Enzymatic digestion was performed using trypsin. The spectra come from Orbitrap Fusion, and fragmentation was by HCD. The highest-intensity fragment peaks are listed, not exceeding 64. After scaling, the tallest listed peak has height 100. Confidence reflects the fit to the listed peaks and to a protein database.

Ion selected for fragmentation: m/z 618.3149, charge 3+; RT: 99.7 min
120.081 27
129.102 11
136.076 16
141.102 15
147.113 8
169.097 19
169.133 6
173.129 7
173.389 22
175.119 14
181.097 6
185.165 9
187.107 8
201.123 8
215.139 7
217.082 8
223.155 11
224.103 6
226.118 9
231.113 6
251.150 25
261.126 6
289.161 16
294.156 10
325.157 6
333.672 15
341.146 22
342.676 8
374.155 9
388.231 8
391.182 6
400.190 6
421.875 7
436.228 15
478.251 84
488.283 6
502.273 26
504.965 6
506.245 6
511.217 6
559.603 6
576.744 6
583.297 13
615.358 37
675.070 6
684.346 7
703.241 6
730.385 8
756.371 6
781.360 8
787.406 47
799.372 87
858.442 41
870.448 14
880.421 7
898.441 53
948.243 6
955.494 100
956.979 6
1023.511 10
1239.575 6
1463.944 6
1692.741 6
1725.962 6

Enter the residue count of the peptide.
The peptide has 18 residues.

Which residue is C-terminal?
Arginine, i.e. R.

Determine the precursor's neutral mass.
1851.923 Da, from (m/z − 1.00728) × 3.

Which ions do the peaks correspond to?
y10 955.494
b7 799.372
y10^2 478.251
b8 898.441
y8 787.406
y9 858.442
y6 615.358
imm(F) 120.081
y5 502.273
b2 251.150
int. PAGD 341.146
int. PA 169.097
y3 289.161
b6-18^2 333.672
int. PA-28 141.102
b4 436.228
a8 870.448
y1 175.119
b5 583.297
a2 223.155
int. PAG 226.118
y7 730.385
y4 388.231
int. TD 217.082
b7-18 781.360
b6^2 342.676
b6 684.346
b7-18^2 391.182
b7^2 400.190

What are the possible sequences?
1. HIGQFTDVPAGDINVGGR (secure, 99%)

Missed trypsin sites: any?
No site was missed.

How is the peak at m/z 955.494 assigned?
At m/z 955.494: y10, corresponding to the last 10 residues (PAGDINVGGR), charge 1+.

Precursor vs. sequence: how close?
Theoretical m/z 618.3149; mass error +0.1 ppm.

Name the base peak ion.
That's y10 at m/z 955.494, in other words the last 10 residues (PAGDINVGGR), charge 1+.